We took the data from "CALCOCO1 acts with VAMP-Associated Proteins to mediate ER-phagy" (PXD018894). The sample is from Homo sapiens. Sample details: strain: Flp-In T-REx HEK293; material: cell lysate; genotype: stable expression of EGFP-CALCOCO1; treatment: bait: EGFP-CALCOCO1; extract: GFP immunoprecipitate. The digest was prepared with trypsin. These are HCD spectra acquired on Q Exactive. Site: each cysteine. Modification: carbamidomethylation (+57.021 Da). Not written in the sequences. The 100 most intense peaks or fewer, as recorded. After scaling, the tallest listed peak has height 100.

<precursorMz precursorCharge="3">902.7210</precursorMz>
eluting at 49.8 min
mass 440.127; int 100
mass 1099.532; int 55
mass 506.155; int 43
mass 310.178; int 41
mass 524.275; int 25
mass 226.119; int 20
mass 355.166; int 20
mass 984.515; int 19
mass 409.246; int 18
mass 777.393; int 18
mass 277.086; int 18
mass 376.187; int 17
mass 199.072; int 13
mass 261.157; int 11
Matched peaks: 310.178 = y2 +YK, 409.246 = y3 +V, 524.275 = y4 +D, 984.515 = y8, 1099.532 = y9 +D, 277.086 = b2 +M(ox)E, 506.155 = b4 +ND, 226.119 = PQ internal, 355.166 = PQE internal, 376.187 = FLD internal
Best match: M(ox)ENDPQEAESEM(ox)ALDAEFLDVYK
Estimated probability: 90%
Formula: C114H172N26O46S2 | Monoisotopic mass: 2705.1360 Da | Bonds covered: 7 of 22 | Source protein: Rab-like protein 6 (RABL6, Q3YEC7) | Protein positions: 116-138 | Organism: Homo sapiens | Order not shown by the fragments: M1-E2, N3-D4, P5-L14, A16-L19, Y22-K23